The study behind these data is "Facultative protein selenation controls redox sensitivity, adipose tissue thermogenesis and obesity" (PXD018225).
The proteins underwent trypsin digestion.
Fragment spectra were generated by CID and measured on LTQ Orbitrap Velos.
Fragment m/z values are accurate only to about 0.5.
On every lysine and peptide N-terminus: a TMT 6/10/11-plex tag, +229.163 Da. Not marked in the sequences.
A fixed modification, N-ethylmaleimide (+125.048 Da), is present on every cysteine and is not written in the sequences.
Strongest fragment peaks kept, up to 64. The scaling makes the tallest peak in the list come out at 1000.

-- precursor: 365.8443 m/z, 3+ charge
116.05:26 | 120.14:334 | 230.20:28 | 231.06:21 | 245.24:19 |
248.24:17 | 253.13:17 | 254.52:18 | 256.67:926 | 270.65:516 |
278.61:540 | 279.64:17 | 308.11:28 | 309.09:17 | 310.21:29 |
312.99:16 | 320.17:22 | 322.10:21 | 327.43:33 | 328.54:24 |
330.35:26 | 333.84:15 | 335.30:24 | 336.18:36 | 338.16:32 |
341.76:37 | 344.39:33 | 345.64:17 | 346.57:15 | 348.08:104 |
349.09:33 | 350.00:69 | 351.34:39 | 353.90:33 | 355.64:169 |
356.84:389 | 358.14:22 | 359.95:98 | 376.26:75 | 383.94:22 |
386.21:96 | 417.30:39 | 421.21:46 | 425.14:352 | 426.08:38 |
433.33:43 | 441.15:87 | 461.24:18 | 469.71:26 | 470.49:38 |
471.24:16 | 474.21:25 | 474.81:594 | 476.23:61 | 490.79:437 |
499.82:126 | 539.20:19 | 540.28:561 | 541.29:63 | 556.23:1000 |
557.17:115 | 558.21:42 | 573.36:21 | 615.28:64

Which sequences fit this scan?
1. FYMGHDP (secure)

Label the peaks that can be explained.
- y1, 116.05
- y4, 425.14
- y5, 556.23
- y5++, 278.61
- b2, 540.28
- b6++, 490.79
- b4-H2O++, 355.64
- imm. F, 120.14
- y4 isotope, 426.08
- b2 isotope, 541.29
- y5 isotope, 557.17